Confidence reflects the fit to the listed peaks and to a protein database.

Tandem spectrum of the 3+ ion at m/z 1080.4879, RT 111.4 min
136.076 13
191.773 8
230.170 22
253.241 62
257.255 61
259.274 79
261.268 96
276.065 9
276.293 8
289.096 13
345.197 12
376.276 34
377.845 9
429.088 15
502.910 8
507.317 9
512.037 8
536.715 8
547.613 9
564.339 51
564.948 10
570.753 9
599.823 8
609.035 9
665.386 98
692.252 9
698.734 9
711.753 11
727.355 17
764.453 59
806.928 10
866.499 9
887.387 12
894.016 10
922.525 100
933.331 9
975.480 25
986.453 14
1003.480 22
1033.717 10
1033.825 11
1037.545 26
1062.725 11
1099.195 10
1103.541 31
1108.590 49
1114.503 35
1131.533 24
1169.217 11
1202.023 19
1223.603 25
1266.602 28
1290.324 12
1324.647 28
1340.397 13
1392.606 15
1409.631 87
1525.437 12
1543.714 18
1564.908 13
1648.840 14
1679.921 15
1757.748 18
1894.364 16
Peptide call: [TMT6plex]-DRENC[Carbamidomethyl]VQYDC[Carbamidomethyl]QSMTDADGTVTGMK[TMT6plex]
Confidence: near certain
Mods: a TMT 6/10/11-plex tag on the N-terminus, carbamidomethylation on C5, carbamidomethylation on C10 and a TMT 6/10/11-plex tag on K24; Matched intensity: 52%; Backbone bonds with an ion: 14 of 23; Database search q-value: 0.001; Protein match: Uncharacterized protein (MGAL_10B061575, A0A8B6EA84); Residues: 142-165; Order taken from the database: R2-V6, Y8-D9, C10-M13, G18-T19
Explained peaks:
922.525  y(7)
665.386  y(4)
1409.631  b(9)
764.453  y(5)
564.339  y(3)
1108.590  y(9)
1114.503  b(7)-NH3
376.276  y(1)
1103.541  a(7)
1324.647  y(11)
1037.545  y(8)
1223.603  y(10)
1131.533  b(7)
230.170  tag ion
1003.480  b(6)
727.355  b(4)-NH3
1392.606  b(9)-NH3
986.453  b(6)-NH3
289.096  internal C[Carbamidomethyl]Q
136.076  Y immonium
887.387  b(5)-NH3
345.197  b(1)
276.065  internal DC[Carbamidomethyl]
507.317  y(2)

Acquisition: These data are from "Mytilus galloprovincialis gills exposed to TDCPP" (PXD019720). Source organism: Mytilus galloprovincialis. The sample: run type: fraction series; material: gills; mixed conditions: control, solvent control (acetone) and TDCPP 10 µg/L at 7 and 28 days; extract: high pH reversed-phase peptide fraction; fraction: fraction 2. enzyme=trypsin. Acquisition was done on LTQ Orbitrap Elite.